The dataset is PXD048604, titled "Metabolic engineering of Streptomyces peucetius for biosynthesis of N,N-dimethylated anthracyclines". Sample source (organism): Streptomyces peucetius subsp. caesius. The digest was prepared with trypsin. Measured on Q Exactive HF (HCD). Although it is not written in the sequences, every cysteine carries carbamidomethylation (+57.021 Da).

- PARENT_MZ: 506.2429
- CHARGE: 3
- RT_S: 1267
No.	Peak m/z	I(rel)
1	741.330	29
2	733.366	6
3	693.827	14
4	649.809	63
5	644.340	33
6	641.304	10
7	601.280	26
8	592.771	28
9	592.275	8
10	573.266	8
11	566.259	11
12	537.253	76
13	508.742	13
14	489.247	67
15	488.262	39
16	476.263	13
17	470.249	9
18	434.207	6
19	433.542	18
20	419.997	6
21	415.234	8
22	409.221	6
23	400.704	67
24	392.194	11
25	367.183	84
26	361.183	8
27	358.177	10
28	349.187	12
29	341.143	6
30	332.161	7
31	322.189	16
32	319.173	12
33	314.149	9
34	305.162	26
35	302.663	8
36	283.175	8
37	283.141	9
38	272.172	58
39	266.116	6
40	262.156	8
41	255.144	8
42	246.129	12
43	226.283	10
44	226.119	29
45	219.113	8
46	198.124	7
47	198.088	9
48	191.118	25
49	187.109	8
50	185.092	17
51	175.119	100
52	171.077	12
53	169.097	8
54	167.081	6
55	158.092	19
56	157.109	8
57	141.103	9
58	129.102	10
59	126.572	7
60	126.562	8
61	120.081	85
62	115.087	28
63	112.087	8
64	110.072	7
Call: FAPQGPADERESGR
How sure: near certain
Modified residues: none
Chemical formula: C63H97N21O23
Mass error: +0.2 ppm
Backbone bonds with an ion: 8 of 13
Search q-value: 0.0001
Measured neutral mass: 1515.707 Da
Order not shown by the fragments: F1-A2, P6-D8, R10-E11, S12-G13
Ions assigned:
112.087	immonium R-17
120.081	immonium F
141.103	internal AP-28
157.109	y1-18
158.092	y1-17
169.097	internal AP
175.119	y1
191.118	a2
198.124	internal PQ-28
219.113	b2
226.119	internal PQ
283.141	internal PQG
302.663	y5(2+)
319.173	y3
358.177	y6-18(2+)
367.183	y6(2+)
433.542	y12(3+)
508.742	y9(2+)
537.253	y10(2+)
566.259	internal PQGPAD
592.275	y11-18(2+)
592.771	y11-17(2+)
601.280	y11(2+)
649.809	y12(2+)
733.366	y6